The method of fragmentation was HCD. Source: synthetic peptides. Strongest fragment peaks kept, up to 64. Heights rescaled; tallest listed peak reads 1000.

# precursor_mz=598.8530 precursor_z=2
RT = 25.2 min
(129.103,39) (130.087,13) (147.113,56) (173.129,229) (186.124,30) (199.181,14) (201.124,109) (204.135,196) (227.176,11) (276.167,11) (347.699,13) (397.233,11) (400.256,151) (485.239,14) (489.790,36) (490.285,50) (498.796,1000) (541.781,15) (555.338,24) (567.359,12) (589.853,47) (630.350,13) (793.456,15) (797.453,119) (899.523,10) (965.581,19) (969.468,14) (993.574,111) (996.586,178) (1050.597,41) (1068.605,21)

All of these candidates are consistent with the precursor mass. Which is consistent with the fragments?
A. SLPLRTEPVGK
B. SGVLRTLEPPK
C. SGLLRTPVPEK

Option A: SLPLRTEPVGK. b and y ions that find a matching peak: 12 for A, 3 for B and 3 for C.

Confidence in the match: 99%
Fragment assignments: y1-H2O+ (129.103), y1-NH3+ (130.087), y1+ (147.113), a2+ (173.129), y2-H2O+ (186.124), b2+ (201.124), y2+ (204.135), y4+ (400.256), y9-H2O++ (489.790), y9-NH3++ (490.285), y9++ (498.796), y10++ (555.338), b5+ (567.359), parent-H2O++ (589.853), y6+ (630.350), b7+ (797.453), a9+ (965.581), b9+ (993.574), y9+ (996.586), b10+ (1050.597)